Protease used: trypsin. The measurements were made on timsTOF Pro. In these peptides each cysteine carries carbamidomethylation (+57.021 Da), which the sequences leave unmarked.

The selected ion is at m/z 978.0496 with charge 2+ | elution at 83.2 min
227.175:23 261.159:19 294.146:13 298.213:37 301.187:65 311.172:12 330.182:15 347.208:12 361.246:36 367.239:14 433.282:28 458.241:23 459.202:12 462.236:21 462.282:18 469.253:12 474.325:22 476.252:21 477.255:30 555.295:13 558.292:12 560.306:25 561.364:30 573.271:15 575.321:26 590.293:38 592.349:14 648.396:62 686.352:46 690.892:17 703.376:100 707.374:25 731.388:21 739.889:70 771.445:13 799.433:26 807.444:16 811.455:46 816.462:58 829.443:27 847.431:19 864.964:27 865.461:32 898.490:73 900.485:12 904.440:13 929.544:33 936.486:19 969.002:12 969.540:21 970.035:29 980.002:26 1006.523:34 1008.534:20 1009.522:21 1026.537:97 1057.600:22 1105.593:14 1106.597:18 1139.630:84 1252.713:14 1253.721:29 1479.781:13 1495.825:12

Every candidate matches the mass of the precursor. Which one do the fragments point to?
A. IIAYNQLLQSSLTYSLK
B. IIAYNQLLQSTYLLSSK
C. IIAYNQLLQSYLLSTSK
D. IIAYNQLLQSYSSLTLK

Option D, IIAYNQLLQSYSSLTLK. A count of matched b and y ions gives 15 for A, 15 for B, 16 for C and 19 for D.

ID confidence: 0.99
Fragment assignments: b2 227.175 | b3 298.213 | y3 361.246 | internal IAYN 462.236 | y4 474.325 | b5-NH3 558.292 | y5 561.364 | b5 575.321 | y6 648.396 | b6-NH3 686.352 | y12++ 690.892 | b6 703.376 | b7-NH3 799.433 | y7 811.455 | b7 816.462 | y14++ 829.443 | y15++ 864.964 | y15++ isotope 865.461 | y8 898.490 | b8 929.544 | parent-NH3++ 969.540 | parent-NH3++ isotope 970.035 | y9-H2O 1008.534 | y9-NH3 1009.522 | y9 1026.537 | b9 1057.600 | y10 1139.630 | y11 1252.713
Likely interfering peptide: FLSQPFQVAEVFTGTPGK [z=2] - b2 261.159 | y3 301.187 | b4 476.252 | y6 560.306 | y7 707.374 | y10 1006.523 | y11 1105.593